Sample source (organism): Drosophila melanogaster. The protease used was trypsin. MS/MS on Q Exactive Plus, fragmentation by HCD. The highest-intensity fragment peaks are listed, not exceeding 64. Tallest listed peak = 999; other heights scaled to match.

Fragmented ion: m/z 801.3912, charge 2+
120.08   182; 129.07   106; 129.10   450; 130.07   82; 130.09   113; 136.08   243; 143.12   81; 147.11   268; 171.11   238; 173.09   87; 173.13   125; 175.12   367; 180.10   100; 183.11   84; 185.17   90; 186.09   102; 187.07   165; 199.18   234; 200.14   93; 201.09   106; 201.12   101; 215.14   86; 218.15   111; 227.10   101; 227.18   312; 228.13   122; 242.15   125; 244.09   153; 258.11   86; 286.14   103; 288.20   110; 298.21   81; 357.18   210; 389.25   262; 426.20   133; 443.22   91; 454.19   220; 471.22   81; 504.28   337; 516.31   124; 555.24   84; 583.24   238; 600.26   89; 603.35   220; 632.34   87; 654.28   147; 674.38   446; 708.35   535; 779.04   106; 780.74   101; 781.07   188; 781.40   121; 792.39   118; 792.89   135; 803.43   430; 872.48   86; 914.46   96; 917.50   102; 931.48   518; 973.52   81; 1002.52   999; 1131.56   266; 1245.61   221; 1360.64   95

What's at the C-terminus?
R, arginine.

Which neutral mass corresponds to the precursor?
M = (m/z − 1.00728) × 2 = 1600.768 Da.

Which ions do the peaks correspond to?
{"175.12": "y1 +R", "288.20": "y2 +L", "389.25": "y3 +T", "504.28": "y4 +D", "603.35": "y5 +V", "674.38": "y6 +A", "803.43": "y7 +E", "931.48": "y8 +Q", "1002.52": "y9 +A", "1131.56": "y10 +E", "1245.61": "y11 +N", "1360.64": "y12 +D", "171.11": "b2 +LG", "242.15": "b3 +A", "357.18": "b4 +D", "471.22": "b5 +N", "600.26": "b6 +E", "914.46": "y8-NH3", "454.19": "b5-NH3", "583.24": "b6-NH3", "654.28": "b7-NH3", "143.12": "a2", "792.39": "precursor-H2O^2", "129.07": "internal GA", "173.09": "internal EA-CO", "187.07": "internal AD", "201.09": "internal EA", "215.14": "internal TL", "244.09": "internal NE", "258.11": "internal QE", "286.14": "internal AVD", "792.89": "precursor-H2O^2 13C"}

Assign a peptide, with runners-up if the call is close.
1. LGADNEAQEAVDTLR | 0.99

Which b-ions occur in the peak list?
b2, b3, b4, b5 and b6.

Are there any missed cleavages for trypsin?
It has none.